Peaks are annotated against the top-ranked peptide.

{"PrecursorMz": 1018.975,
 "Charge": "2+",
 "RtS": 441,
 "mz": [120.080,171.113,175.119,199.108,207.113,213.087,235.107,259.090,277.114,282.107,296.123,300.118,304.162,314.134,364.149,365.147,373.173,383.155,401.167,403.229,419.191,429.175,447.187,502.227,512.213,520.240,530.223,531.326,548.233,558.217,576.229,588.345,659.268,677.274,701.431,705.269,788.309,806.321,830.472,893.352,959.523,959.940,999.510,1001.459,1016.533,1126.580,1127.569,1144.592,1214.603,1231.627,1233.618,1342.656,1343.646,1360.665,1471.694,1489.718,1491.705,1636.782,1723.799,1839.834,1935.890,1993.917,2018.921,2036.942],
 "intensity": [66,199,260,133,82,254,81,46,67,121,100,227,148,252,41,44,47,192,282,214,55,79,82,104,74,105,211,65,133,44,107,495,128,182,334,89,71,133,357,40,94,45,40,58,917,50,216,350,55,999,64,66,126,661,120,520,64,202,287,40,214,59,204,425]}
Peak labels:
imm F	120.080
a2	171.113
y1	175.119
b2	199.108
SF-CO internal	207.113
PD internal	213.087
SF internal	235.107
EE internal	259.090
PDS-H2O internal	282.107
b3-H2O	296.123
PDS internal	300.118
y2	304.162
b3	314.134
SFE internal	364.149
a4	373.173
b4-H2O	383.155
b4	401.167
y3	403.229
PDSF internal	447.187
a5	520.240
b5-H2O	530.223
y4	531.326
b5	548.233
PDSFE internal	576.229
y5	588.345
b6-H2O	659.268
b6	677.274
y6	701.431
PDSFEE internal	705.269
b7-H2O	788.309
b7	806.321
y7	830.472
b8	893.352
y8	959.523
y17-NH3^2+	959.940
y9-NH3	999.510
y9	1016.533
y10-H2O	1126.580
y10-NH3	1127.569
y10	1144.592
y11-NH3	1214.603
y11	1231.627
y12-H2O	1342.656
y12-NH3	1343.646
y12	1360.665
y13-H2O	1471.694
y13	1489.718
y14	1636.782
y15	1723.799
y17	1935.890
parent	2036.942
Match: TPDSFEESQGEEIGKVER [almost certain, 99%]
Modifications: none
Calculated monoisotopic mass: 2035.9334 Da
Explained intensity: 92%
Bond coverage: 17 of 17
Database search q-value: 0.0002
Residues whose order the peaks leave open: none

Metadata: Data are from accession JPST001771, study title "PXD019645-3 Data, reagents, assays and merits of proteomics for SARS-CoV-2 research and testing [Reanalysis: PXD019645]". Peptides were generated by digestion with trypsin. Spectrometer: Orbitrap Fusion Lumos.